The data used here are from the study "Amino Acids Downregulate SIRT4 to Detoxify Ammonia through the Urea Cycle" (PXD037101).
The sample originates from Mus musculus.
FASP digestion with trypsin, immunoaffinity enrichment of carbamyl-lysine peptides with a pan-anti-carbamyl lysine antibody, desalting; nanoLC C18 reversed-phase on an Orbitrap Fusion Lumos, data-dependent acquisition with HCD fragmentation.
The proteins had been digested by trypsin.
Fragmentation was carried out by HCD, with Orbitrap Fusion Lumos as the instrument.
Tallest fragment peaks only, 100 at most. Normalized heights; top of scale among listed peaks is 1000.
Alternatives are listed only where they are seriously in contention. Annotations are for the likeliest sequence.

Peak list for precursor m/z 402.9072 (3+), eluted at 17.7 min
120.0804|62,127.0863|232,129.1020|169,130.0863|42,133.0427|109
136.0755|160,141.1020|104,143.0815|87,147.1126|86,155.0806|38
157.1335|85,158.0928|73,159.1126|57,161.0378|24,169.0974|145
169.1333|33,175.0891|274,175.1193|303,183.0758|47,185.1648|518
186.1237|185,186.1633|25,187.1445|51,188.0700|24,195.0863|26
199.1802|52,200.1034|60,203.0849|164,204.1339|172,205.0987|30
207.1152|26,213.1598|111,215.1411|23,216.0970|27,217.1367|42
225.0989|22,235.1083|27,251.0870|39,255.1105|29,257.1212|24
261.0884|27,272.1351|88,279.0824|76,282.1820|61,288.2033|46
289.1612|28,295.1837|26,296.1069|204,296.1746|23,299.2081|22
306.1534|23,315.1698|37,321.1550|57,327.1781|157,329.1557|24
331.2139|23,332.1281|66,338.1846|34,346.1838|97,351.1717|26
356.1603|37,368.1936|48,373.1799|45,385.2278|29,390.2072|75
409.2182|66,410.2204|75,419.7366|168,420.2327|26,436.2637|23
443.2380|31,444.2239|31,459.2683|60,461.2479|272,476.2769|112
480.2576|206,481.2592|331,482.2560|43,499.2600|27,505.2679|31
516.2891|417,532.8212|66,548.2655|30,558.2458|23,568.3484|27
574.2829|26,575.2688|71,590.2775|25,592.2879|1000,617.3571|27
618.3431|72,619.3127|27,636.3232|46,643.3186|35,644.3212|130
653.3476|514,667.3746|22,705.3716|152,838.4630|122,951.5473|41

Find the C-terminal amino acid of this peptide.
Arginine, symbol R.

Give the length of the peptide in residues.
Residue count: 11.

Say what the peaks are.
175.1193 is y1, 289.1612 is y2, 346.1838 is y3, 459.2683 is y4, 516.2891 is y5, 653.3476 is y6, 327.1781 is y6^2, 838.4630 is y7, 419.7366 is y7^2, 951.5473 is y8, 476.2769 is y8^2, 532.8212 is y9^2, 143.0815 is b2, 158.0928 is y1-NH3, 272.1351 is y2-NH3, 329.1557 is y3-NH3, 499.2600 is y5-NH3, 636.3232 is y6-NH3, 436.2637 is LK(cam)H internal

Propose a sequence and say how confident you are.
AALLK(cam)HGLGNR (prob. 90%)